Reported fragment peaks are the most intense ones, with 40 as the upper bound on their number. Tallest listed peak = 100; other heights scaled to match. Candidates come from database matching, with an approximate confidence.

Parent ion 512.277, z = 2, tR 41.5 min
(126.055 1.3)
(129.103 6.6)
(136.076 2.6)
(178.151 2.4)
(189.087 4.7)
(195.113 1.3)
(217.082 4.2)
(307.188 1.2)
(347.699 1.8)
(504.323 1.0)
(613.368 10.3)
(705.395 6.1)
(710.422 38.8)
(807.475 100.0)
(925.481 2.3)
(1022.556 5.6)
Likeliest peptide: SEPPPVREI
Conf.: 90%
Could also be: none in contention
Explained intensity: 84%; Cleavages seen: 3 of 8; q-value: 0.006; Neutral mass: 1022.539 Da
Peak annotations: 189.087 (a2), 195.113 (internal PP), 217.082 (b2), 307.188 (y5 2+), 613.368 (y5), 710.422 (y6), 807.475 (y7)

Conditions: Species: Homo sapiens. There was no protease digestion in this experiment. Instrument for these spectra: Q Exactive HF.